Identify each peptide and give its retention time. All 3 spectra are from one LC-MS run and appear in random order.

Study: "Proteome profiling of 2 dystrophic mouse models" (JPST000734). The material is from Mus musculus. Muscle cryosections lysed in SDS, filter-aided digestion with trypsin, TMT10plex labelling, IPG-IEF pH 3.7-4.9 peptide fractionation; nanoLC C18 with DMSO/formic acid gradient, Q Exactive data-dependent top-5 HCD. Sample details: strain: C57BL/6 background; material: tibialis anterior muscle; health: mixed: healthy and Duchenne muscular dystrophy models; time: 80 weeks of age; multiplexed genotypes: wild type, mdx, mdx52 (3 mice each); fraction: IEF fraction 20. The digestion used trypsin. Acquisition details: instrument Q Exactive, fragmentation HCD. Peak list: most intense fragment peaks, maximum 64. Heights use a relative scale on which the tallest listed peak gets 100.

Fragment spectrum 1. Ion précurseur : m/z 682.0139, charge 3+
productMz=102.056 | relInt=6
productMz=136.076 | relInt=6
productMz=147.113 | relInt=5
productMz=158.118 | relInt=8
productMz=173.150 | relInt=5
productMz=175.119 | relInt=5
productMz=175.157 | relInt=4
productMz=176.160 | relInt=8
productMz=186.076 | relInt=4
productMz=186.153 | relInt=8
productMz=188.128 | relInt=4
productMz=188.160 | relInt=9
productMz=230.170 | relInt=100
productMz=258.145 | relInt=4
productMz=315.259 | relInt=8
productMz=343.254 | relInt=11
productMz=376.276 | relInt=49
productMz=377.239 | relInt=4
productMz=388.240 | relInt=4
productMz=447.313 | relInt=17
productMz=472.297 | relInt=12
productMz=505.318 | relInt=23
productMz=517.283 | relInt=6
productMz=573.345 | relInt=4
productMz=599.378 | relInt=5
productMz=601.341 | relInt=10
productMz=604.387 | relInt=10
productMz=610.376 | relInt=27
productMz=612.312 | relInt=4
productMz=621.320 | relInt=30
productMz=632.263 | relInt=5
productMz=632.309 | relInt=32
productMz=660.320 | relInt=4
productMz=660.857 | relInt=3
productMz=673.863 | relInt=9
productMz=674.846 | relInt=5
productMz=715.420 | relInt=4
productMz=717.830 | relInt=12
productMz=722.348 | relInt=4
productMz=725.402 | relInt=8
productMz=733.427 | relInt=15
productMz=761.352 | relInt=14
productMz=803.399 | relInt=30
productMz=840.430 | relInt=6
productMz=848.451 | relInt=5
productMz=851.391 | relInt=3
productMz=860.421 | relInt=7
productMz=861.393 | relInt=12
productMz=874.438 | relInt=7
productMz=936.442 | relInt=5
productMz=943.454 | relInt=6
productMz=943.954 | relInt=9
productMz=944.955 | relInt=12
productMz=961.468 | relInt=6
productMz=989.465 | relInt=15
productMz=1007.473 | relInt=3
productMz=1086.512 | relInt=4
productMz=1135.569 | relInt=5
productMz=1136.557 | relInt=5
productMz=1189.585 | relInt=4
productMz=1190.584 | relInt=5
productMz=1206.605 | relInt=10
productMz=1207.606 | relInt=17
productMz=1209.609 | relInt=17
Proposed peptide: [+229.1629]-LEESN[+0.9840]ASSRDDYAK[+229.1629] (0.99)
Labelled peaks:
102.056: imm. E
136.076: imm. Y
230.170: cleaved tag
315.259: a(1)
343.254: b(1)
376.276: y(1)
447.313: y(2)
472.297: b(2)
573.345: a(3)
601.341: b(3)
610.376: y(3)
612.312: y(9)-H2O^2
621.320: y(9)^2
660.320: b(10)^2
717.830: b(11)^2
722.348: y(11)^2
725.402: y(4)
803.399: b(5)
840.430: y(5)
851.391: y(13)^2
874.438: b(6)
943.454: b(7)-H2O
961.468: b(7)
RT (min): 27.4

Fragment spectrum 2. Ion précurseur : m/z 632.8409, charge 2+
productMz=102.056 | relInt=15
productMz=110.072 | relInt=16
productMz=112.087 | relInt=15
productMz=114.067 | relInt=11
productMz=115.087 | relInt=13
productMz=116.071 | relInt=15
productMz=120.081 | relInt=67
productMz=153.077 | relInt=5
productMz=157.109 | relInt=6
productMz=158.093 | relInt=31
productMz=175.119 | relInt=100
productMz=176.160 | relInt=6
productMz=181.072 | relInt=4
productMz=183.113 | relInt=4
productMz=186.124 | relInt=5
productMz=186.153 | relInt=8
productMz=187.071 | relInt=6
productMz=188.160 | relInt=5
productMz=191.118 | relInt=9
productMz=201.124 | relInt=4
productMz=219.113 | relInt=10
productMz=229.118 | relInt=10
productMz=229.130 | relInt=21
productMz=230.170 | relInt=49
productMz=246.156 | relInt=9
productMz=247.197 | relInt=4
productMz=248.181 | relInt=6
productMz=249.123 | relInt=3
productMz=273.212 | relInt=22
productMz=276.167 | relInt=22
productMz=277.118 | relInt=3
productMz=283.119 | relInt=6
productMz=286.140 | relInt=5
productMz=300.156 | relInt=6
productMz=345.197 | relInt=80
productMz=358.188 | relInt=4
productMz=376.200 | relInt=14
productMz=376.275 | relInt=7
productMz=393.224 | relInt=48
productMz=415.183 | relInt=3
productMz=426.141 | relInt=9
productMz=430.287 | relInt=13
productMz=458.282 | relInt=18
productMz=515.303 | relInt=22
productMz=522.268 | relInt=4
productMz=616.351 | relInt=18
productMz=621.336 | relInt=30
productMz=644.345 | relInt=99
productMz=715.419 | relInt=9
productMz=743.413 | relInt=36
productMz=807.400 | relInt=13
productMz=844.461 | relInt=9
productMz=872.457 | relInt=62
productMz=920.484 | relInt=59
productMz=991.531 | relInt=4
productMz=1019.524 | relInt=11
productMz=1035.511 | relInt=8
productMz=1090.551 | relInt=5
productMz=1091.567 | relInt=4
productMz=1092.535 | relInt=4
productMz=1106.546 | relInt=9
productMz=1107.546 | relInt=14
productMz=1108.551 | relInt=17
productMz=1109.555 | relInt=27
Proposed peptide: [+229.1629]-DLGEVEFAR (0.99)
Labelled peaks:
102.056: imm. E
112.087: imm. R-NH3
120.081: imm. F
157.109: y(1)-H2O
158.093: y(1)-NH3
175.119: y(1)
187.071: internal GE
191.118: internal FA-CO
201.124: internal EV-CO
219.113: internal FA
229.118: internal EV
229.130: y(2)-NH3
230.170: cleaved tag
246.156: y(2)
249.123: internal EF-CO
277.118: internal EF
286.140: internal GEV
300.156: internal LGE
345.197: b(1)
376.200: y(3)-NH3
393.224: y(3)
415.183: internal GEVE
430.287: a(2)
458.282: b(2)
515.303: b(3)
522.268: y(4)
616.351: a(4)
621.336: y(5)
644.345: b(4)
715.419: a(5)
743.413: b(5)
807.400: y(7)
844.461: a(6)
872.457: b(6)
920.484: y(8)
991.531: a(7)
1019.524: b(7)
RT (min): 42.7

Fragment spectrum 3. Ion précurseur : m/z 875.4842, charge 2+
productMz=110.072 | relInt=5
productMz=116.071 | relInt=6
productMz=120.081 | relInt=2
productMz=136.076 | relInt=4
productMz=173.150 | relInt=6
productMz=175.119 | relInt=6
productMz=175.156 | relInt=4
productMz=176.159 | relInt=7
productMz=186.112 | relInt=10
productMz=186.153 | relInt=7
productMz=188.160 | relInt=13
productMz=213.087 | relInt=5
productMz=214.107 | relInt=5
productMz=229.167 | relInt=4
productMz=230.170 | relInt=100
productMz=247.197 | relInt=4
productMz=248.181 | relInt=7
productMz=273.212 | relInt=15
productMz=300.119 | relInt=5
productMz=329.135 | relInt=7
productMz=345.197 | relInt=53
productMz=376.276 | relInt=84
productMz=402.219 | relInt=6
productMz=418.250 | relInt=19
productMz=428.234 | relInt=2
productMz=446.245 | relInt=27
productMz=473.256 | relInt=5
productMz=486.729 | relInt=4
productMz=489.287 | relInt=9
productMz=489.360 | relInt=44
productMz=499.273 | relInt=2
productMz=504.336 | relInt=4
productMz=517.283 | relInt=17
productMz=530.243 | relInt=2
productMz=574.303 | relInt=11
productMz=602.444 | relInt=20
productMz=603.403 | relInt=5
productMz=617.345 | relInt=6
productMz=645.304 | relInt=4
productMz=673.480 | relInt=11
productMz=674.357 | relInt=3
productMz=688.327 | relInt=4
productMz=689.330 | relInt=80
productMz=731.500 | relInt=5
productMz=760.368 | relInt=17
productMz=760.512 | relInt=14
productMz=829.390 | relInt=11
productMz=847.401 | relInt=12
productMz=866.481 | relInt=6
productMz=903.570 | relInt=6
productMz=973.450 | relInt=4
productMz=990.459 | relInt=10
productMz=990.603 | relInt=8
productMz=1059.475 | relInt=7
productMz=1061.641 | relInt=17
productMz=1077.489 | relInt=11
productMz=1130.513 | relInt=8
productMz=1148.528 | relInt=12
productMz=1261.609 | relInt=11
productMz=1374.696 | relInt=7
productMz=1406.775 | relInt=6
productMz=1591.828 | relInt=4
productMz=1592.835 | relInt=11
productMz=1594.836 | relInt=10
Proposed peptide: [+229.1629]-DTAGDASE[+14.0157]SALLK[+229.1629] (0.90)
Labelled peaks:
230.170: cleaved tag
345.197: b(1)
376.276: y(1)
418.250: a(2)
428.234: b(2)-H2O
446.245: b(2)
489.287: a(3)
489.360: y(2)
499.273: b(3)-H2O
517.283: b(3)
574.303: b(4)
602.444: y(3)
617.345: y(10)^2
673.480: y(4)
689.330: b(5)
760.368: b(6)
760.512: y(5)
829.390: b(7)-H2O
847.401: b(7)
866.481: parent-H2O^2
903.570: y(6)
990.459: b(8)
990.603: y(7)
1059.475: b(9)-H2O
1061.641: y(8)
1077.489: b(9)
1130.513: b(10)-H2O
1148.528: b(10)
1261.609: b(11)
1374.696: b(12)
RT (min): 45.2